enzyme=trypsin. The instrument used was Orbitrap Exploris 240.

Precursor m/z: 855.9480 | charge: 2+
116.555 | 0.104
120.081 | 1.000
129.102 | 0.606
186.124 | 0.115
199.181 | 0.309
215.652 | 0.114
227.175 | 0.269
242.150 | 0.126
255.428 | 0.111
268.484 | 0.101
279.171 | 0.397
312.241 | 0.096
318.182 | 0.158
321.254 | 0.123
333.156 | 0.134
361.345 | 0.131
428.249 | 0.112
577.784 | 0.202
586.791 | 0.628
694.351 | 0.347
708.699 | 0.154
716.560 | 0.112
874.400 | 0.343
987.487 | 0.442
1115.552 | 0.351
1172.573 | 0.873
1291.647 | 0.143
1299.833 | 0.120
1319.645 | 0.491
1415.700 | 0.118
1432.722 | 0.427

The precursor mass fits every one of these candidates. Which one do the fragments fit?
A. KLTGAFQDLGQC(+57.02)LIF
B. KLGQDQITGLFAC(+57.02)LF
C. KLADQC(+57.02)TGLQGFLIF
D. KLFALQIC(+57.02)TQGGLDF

Answer: C
Matched b and y ions by option: 3 for A, 2 for B, 9 for C and 0 for D.

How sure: good, 85%
Competing matches: KLADQC(+57.02)TGLQGFLLF - speculative, 10%
Labelled peaks under the best match:
ion	m/z
F immonium	120.08
LI-28 internal	199.18
LI internal	227.18
LQ internal	242.15
y2	279.17
GFL internal	318.18
QGF internal	333.16
b4	428.25
b11-18(2+)	577.78
b11(2+)	586.79
b8	874.40
b9	987.49
b10	1115.55
b11	1172.57
a12	1291.65
b12	1319.65
b13-17	1415.70
b13	1432.72